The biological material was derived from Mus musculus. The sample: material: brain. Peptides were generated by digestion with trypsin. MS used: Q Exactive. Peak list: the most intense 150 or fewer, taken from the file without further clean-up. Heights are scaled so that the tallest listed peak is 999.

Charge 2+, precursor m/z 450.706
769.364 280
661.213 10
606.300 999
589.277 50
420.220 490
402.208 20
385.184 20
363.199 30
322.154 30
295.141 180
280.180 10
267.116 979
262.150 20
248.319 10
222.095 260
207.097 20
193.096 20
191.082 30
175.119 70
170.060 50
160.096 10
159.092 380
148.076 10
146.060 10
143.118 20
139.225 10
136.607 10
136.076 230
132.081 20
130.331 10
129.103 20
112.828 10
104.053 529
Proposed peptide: MYWGTSR (secure)
Modifications: none
Matched intensity: 88%
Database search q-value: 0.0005
Neutral mass: 899.397 Da
Cleavage: one end was not made by the enzyme
Peak labels: 175.119 [y1] | 262.150 [y2] | 363.199 [y3] | 420.220 [y4] | 606.300 [y5] | 769.364 [y6] | 385.184 [y6^2] | 402.208 [y4-H2O] | 589.277 [y5-NH3] | 295.141 [y5-NH3^2] | 267.116 [a2] | 104.053 [M immonium] | 136.076 [Y immonium] | 159.092 [W immonium] | 160.096 [W immonium M+1]